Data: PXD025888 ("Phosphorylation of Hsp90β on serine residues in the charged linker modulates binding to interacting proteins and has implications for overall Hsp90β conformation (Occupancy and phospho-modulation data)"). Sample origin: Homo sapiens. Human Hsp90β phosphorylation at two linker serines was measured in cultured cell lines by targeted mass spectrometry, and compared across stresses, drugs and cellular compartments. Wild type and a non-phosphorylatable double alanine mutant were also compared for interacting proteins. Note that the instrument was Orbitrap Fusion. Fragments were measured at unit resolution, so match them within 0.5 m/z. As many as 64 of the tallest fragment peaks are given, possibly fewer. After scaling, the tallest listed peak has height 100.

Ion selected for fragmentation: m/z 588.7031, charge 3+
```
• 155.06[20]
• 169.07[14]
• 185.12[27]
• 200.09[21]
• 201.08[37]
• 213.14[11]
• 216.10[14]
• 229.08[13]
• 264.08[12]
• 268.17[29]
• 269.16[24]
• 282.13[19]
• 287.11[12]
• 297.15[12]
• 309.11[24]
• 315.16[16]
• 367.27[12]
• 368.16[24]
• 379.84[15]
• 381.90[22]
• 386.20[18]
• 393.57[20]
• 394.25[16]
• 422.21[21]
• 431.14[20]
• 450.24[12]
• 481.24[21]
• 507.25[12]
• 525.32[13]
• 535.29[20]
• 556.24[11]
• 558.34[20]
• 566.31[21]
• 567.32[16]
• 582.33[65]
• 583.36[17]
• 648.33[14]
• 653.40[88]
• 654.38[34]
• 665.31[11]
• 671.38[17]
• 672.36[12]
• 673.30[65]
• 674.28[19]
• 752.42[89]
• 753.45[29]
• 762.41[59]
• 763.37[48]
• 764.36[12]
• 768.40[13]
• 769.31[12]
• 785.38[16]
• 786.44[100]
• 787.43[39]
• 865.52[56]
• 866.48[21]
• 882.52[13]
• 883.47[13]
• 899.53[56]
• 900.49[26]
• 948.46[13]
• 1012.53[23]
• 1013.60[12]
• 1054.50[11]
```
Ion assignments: y(1) at 155.06 | y(2) at 268.17 | y(3) at 367.27 | y(5) at 525.32 | y(6) at 582.33 | y(7) at 653.40 | y(8) at 752.42 | y(9) at 865.52 | b(2) at 229.08 | b(6) at 673.30 | b(7) at 786.44 | b(8) at 899.53 | b(9) at 1012.53 | b(10)^2 at 556.24 | a(2) at 201.08 | b(8)^2 or y(4)-H2O at 450.24 | b(7)-H2O or y(15)^2 at 768.40 | y(6) 13C at 583.36 | y(7) 13C at 654.38 | b(6) 13C at 674.28 | y(8) 13C at 753.45 | b(7) 13C at 787.43 | y(9) 13C at 866.48 | b(8) 13C at 900.49 | b(9) 13C at 1013.60
Peptide matches:
1) DLK[Label:13C(6)15N(2)]PPNLLLVAGGTVLK[Label:13C(6)15N(2)] (very high, 99%)
Modified residues: a heavy SILAC label on K3 and a heavy SILAC label on K17 | Chemical formula: C69[13C]12H142N16[15N]4O22 | Precursor error: -1.0 ppm | Bond coverage: 11 of 16 | Organism: Homo sapiens | Precursor neutral mass: 1763.087 Da | Stretches of unproven order: D1-L2, K3-N6, G13-T14